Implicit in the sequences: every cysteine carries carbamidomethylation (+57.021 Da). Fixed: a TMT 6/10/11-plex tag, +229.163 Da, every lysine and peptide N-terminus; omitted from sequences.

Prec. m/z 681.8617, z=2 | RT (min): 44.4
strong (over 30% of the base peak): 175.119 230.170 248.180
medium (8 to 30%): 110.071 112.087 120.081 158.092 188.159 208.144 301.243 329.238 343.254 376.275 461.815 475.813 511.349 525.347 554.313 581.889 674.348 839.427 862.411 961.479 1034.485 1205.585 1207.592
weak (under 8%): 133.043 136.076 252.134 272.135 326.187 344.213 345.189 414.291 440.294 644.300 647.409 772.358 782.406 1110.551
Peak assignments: 175.119 (y1), 345.189 (y6^2), 1034.485 (y9), 329.238 (b1), 674.348 (b4), 862.411 (b6), 961.479 (b7), 158.092 (y1-NH3), 272.135 (y2-NH3), 301.243 (a1), 112.087 (Imm-R-NH3), 133.043 (Imm-C(cam)), 230.170 (cleaved tag)
Possible identities:
1. VCQGMGVLNR: 0.99
Monoisotopic mass: 1361.7111 Da; Explained intensity: 42%; Backbone bonds with an ion: 5 of 9; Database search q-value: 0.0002; Species: Oreochromis niloticus; Neutral mass: 1361.709 Da

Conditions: The analysed material came from Oreochromis niloticus niloticus. Experimental condition: fraction: 10. The proteins were cleaved with trypsin. Data were collected with HCD fragmentation on Q Exactive.